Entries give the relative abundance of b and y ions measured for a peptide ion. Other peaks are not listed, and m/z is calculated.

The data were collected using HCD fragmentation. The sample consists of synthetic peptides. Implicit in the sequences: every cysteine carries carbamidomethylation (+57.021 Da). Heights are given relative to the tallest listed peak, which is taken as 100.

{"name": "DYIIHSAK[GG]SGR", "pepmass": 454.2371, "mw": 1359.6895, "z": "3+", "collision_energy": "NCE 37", "mz": [719.379, 428.723, 856.438, 632.347, 319.172, 279.098, 561.310, 729.357, 485.265, 175.119, 232.140, 969.522, 541.807, 392.182, 642.325], "i": [100, 47, 31, 27, 14, 12, 9, 8, 6, 5, 4, 3, 2, 1, 1], "ann": ["y6", "y7^2", "y7", "y5", "y3", "b2", "y4", "b6", "y8^2", "y1", "y2", "y8", "y9^2", "b3", "b5"]}

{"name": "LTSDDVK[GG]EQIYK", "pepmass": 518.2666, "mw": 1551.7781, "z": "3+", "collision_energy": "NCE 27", "mz": [669.830, 720.354, 310.176, 680.361, 215.139, 922.499, 147.113, 511.287, 461.753, 551.319, 423.260, 626.314, 568.801, 532.225, 631.293, 1136.595, 1021.568, 1130.532, 1251.622, 437.219, 565.770, 622.312, 703.844, 501.741, 873.431], "i": [100, 96, 80, 76, 62, 46, 45, 31, 29, 28, 25, 22, 21, 14, 9, 9, 8, 6, 6, 2, 2, 2, 2, 1, 1], "ann": ["y10^2", "y11^2", "y2", "y5", "b2", "y6", "y1", "y7^2", "y6^2", "y4", "y3", "y9^2", "y8^2", "b5", "b6", "y8", "y7", "b9", "y9", "b7^2", "b9^2", "b10^2", "b11^2", "b8^2", "b7"]}

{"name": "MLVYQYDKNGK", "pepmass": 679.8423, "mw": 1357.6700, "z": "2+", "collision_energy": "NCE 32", "mz": [245.132, 1015.484, 344.200, 724.362, 1114.553, 557.780, 852.421, 446.272, 508.246, 561.299, 204.134, 318.177, 147.113, 426.714, 1227.637, 614.322, 635.322], "i": [100, 57, 33, 32, 27, 21, 19, 16, 16, 13, 8, 8, 7, 4, 4, 3, 3], "ann": ["b2", "y8", "b3", "y6", "y9", "y9^2", "y7", "y4", "y8^2", "y5", "y2", "y3", "y1", "y7^2", "y10", "y10^2", "b5"]}

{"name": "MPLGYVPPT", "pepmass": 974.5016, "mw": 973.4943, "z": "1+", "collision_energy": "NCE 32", "mz": [314.171, 562.269, 661.338, 217.118, 399.206, 342.185, 413.239, 229.101, 758.391, 120.066], "i": [100, 25, 23, 20, 9, 7, 3, 2, 2, 1], "ann": ["y3", "b5", "b6", "y2", "b4", "b3", "y4", "b2", "b7", "y1"]}

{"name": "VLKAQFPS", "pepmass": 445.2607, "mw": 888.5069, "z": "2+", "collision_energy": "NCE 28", "mz": [203.103, 677.362, 687.419, 213.160, 790.446, 350.171, 540.350, 412.292, 341.255, 392.739, 344.213, 478.230], "i": [100, 49, 43, 25, 18, 12, 12, 3, 2, 2, 1, 1], "ann": ["y2", "y6", "b6", "b2", "y7", "y3", "b5", "b4", "b3", "b7^2", "b6^2", "y4"]}

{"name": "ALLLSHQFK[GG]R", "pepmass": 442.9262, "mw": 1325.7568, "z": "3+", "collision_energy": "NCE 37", "mz": [692.384, 916.475, 415.225, 564.325, 458.741, 185.128, 829.443, 175.119, 515.283, 417.257, 571.825, 1029.559, 298.213], "i": [100, 63, 52, 49, 33, 29, 28, 21, 16, 14, 9, 9, 2], "ann": ["y4", "y6", "y5^2", "y3", "y6^2", "b2", "y5", "y1", "y7^2", "y2", "y8^2", "y7", "b3"]}

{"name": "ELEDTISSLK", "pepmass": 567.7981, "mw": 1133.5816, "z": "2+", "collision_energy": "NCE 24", "mz": [892.462, 434.261, 763.420, 547.345, 648.393, 243.134, 446.735, 347.229, 147.113, 260.197, 503.277, 372.177], "i": [100, 95, 92, 50, 44, 31, 20, 19, 18, 10, 7, 4], "ann": ["y8", "y4", "y7", "y5", "y6", "b2", "y8^2", "y3", "y1", "y2", "y9^2", "b3"]}

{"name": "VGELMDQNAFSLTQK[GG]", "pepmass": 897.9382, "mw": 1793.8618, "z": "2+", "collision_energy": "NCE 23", "mz": [261.156, 490.262, 690.378, 389.214, 1265.612, 837.446, 1022.527, 1105.498, 286.140, 603.346, 908.484, 1396.653, 399.224, 645.291, 958.430, 530.264, 755.372, 1150.585, 1305.614, 773.350, 1406.662, 848.404, 887.393, 1192.530, 1534.721, 1509.737], "i": [100, 92, 67, 59, 51, 47, 34, 30, 29, 28, 28, 27, 26, 23, 23, 20, 17, 17, 15, 14, 13, 12, 12, 12, 11, 8], "ann": ["y1", "y3", "y5", "y2", "y10", "y6", "y8", "b10", "b3", "y4", "y7", "y11", "b4", "b6", "b9", "b5", "y12^2", "y9", "b12", "b7", "b13", "y14^2", "b8", "b11", "b14", "y12"]}

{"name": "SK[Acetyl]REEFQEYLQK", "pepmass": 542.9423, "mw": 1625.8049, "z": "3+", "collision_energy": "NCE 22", "mz": [680.361, 474.233, 808.420, 551.319, 538.754, 672.331, 410.203, 685.341, 819.400, 478.248, 336.669, 620.286, 404.714, 147.113, 676.828, 740.857, 388.255, 955.488, 275.171, 947.458, 1239.564], "i": [100, 82, 60, 53, 49, 49, 44, 44, 34, 31, 25, 25, 23, 22, 20, 20, 15, 15, 13, 7, 4], "ann": ["y5", "b7^2", "y6", "y4", "b8^2", "b5", "b6^2", "y10^2", "b6", "y7^2", "b5^2", "b9^2", "y6^2", "y1", "b10^2", "b11^2", "y3", "y7", "y2", "b7", "b9"]}

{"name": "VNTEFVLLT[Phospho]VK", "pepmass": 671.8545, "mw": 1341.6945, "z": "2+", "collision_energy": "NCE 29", "mz": [214.119, 899.500, 1129.590, 653.363, 752.432, 147.113, 315.166, 427.195, 1028.543, 540.279, 1243.633, 246.181, 591.277, 444.209], "i": [100, 100, 79, 74, 61, 49, 39, 32, 32, 25, 22, 15, 15, 8], "ann": ["b2", "y7", "y9", "y5", "y6", "y1", "b3", "y3", "y8", "y4", "y10", "y2", "b5", "b4"]}

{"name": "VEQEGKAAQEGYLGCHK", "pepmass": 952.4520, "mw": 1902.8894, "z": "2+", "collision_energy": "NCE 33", "mz": [1233.568, 1162.531, 834.393, 501.224, 742.373, 284.172, 357.177, 963.435, 838.396, 1418.685, 614.308, 774.367, 902.918, 1091.494, 229.118, 486.219, 709.846, 444.202, 671.336, 813.410, 777.371, 879.399, 941.469, 1361.663, 1547.727, 543.241, 1070.511, 1290.596], "i": [100, 73, 59, 55, 55, 45, 45, 45, 41, 36, 32, 27, 27, 27, 23, 23, 23, 18, 18, 18, 14, 14, 14, 14, 14, 9, 9, 9], "ann": ["y11", "y10", "y7", "y4", "b7", "y2", "b3", "y8", "y15^2", "y13", "y5", "y14^2", "y16^2", "y9", "b2", "b4", "y13^2", "y3", "b6", "b8", "y6", "b16^2", "b9", "y12", "y14", "b5", "b10", "b12"]}